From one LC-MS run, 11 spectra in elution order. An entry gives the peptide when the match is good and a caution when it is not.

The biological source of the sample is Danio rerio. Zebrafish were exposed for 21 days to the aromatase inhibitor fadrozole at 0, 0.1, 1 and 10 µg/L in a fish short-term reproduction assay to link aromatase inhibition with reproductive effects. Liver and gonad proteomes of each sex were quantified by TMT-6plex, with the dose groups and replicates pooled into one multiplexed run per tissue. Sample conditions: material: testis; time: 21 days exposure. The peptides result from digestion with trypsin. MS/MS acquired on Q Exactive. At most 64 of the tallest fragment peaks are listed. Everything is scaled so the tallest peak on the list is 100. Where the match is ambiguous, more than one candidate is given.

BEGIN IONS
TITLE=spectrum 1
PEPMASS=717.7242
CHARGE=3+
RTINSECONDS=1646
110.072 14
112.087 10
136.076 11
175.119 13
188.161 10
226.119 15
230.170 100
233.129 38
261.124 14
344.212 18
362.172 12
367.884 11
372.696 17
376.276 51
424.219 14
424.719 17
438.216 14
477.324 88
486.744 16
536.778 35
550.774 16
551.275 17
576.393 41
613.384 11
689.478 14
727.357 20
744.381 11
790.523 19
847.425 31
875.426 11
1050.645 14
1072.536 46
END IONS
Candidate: (tmt)-RDENMPQPYTIVTK(tmt) via the M+1 peak
Chance of being right: 99%
Fragment annotation: 112.087 (imm. R-17), 136.076 (imm. Y), 226.119 (int(PQ)), 230.170 (whole tag), 233.129 (int(PY-28)), 261.124 (int(PY)), 362.172 (int(PYT)), 372.696 (b4^2+), 376.276 (y1), 438.216 (b5^2+), 477.324 (y2), 486.744 (b6^2+), 550.774 (b7^2+), 551.275 (b7^2+ M+1), 576.393 (y3), 689.478 (y4), 727.357 (b4-17), 744.381 (b4), 790.523 (y5), 847.425 (a5), 875.426 (b5), 1050.645 (y7)

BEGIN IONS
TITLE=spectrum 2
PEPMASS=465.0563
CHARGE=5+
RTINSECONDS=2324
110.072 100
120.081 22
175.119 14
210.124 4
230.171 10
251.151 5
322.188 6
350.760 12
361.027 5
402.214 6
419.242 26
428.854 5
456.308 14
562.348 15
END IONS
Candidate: (tmt)-K(tmt)IPNPDHFEDLHPFR via the M+1 peak
Chance of being right: 90%
Fragment annotation: 110.072 (imm. H), 120.081 (imm. F), 175.119 (y1), 210.124 (y3^2+), 230.171 (whole tag), 251.151 (int(LH)), 322.188 (y2), 350.760 (b2^2+), 402.214 (y3-17), 419.242 (y3), 456.308 (b4^2+), 562.348 (b6^2+)

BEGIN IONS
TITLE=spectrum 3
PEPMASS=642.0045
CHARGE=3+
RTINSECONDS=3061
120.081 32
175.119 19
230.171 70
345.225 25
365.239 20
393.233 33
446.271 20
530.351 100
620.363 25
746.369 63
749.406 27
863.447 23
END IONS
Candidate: (tmt)-YINENLTIGTDDLGR via the M+1 peak
Chance of being right: 90%
Fragment annotation: 175.119 (y1), 230.171 (whole tag), 345.225 (y3), 365.239 (a1), 393.233 (b1), 620.363 (b3), 749.406 (b4), 863.447 (b5)

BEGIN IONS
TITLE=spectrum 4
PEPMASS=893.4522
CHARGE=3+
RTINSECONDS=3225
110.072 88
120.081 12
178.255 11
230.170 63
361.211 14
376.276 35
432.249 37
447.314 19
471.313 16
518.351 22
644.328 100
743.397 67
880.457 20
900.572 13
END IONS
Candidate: (tmt)-MAPDVHFPVQYEEC(cam)VQAAK(tmt) via the M+1 peak
Chance of being right: 90%
Fragment annotation: 110.072 (imm. H), 120.081 (imm. F), 230.170 (whole tag), 361.211 (b1), 376.276 (y1), 432.249 (b2), 447.314 (y2), 518.351 (y3), 644.328 (b4), 743.397 (b5), 880.457 (b6)

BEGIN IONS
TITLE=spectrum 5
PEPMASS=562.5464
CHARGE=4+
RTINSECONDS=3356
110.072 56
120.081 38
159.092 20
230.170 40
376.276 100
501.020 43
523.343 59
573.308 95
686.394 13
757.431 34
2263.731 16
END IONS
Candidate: (tmt)-IDDIAWDHTPNNTFK(tmt) via the M+2 peak
Chance of being right: 90%
Fragment annotation: 110.072 (imm. H), 120.081 (imm. F), 159.092 (imm. W), 230.170 (whole tag), 376.276 (y1), 523.343 (y2), 573.308 (b3), 686.394 (b4), 757.431 (b5)

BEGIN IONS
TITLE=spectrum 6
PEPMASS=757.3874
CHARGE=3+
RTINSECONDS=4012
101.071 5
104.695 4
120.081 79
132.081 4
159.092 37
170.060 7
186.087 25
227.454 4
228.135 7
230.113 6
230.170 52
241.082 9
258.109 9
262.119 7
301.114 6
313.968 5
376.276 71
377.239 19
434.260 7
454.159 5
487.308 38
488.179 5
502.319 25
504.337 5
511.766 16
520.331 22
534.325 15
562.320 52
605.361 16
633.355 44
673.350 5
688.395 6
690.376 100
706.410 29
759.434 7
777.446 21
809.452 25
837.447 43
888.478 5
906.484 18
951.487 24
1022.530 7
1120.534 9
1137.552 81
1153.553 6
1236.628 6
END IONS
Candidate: (tmt)-FGQAGFNADVQEAW(ox)QK(tmt)
Chance of being right: 70%
Fragment annotation: 101.071 (imm. Q), 120.081 (imm. F), 159.092 (imm. W), 186.087 (int(GQ)), 228.135 (int(VQ)), 230.113 (int(QE-28)), 230.170 (whole tag), 258.109 (int(QE)), 262.119 (int(FN)), 301.114 (int(NAD)), 376.276 (y1), 377.239 (b1), 434.260 (b2), 487.308 (y2-17), 504.337 (y2), 534.325 (a3), 562.320 (b3), 605.361 (a4), 633.355 (b4), 673.350 (b5-17), 688.395 (y3-18), 690.376 (b5), 706.410 (y3), 759.434 (y4-18), 777.446 (y4), 809.452 (a6), 837.447 (b6), 888.478 (y5-18), 906.484 (y5), 951.487 (b7), 1022.530 (b8), 1120.534 (b9-17), 1137.552 (b9), 1236.628 (b10)

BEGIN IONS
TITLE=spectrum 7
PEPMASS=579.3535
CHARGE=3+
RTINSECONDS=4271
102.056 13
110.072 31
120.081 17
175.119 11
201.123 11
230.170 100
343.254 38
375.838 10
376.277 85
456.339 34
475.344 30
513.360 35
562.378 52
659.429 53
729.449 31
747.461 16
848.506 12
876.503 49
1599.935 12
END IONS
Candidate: (tmt)-ILGFSEVTPSVK(tmt) via the M+1 peak
Chance of being right: 90%
Fragment annotation: 102.056 (imm. E), 120.081 (imm. F), 201.123 (int(VT)), 230.170 (whole tag), 343.254 (b1), 376.277 (y1), 456.339 (b2), 475.344 (y2), 513.360 (b3), 562.378 (y3), 659.429 (y4), 729.449 (b5-18), 747.461 (b5), 848.506 (a6), 876.503 (b6)

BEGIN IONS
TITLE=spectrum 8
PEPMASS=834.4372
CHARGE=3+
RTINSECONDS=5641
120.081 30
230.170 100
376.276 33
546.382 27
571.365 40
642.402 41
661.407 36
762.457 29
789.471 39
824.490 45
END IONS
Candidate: (tmt)-LLDAFEEQNVDAYTDAVK(tmt) via the M+2 peak
Chance of being right: 90%
Fragment annotation: 120.081 (imm. F), 230.170 (whole tag), 376.276 (y1), 546.382 (y3), 571.365 (b3), 642.402 (b4), 661.407 (y4), 762.457 (y5), 789.471 (b5)

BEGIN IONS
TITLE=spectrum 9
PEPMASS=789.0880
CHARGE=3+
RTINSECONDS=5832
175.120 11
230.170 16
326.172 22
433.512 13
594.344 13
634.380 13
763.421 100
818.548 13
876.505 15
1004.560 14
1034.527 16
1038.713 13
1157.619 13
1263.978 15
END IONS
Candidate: (tmt)-LYGAELQPLDFISQPEASR via the M+2 peak
Chance of being right: 90%
Fragment annotation: 175.120 (y1), 230.170 (whole tag), 326.172 (int(PLD)), 634.380 (b4), 763.421 (b5), 876.505 (b6), 1004.560 (b7), 1034.527 (y9)

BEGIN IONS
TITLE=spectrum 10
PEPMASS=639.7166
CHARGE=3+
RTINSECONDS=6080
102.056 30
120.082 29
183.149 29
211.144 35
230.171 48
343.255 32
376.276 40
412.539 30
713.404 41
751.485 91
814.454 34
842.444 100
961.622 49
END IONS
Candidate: (tmt)-LPSGEEIPLPPIVLGR via the M+1 peak
Chance of being right: 90%
Fragment annotation: 102.056 (imm. E), 183.149 (int(IP-28)), 211.144 (int(IP)), 230.171 (whole tag), 343.255 (b1), 713.404 (b5), 751.485 (y7), 814.454 (a6), 842.444 (b6), 961.622 (y9)

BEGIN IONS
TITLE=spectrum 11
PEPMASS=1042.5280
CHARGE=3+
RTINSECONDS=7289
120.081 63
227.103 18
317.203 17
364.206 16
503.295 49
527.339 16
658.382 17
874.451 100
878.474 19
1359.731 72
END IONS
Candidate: (tmt)-SPLMSEFQSQISSNPELAAIFDSIQR via the M+1 peak
Chance of being right: 85%
Fragment annotation: 120.081 (imm. F), 227.103 (int(PE)), 317.203 (b1), 503.295 (y4), 527.339 (b3), 658.382 (b4), 874.451 (b6), 878.474 (y7), 1359.731 (y12)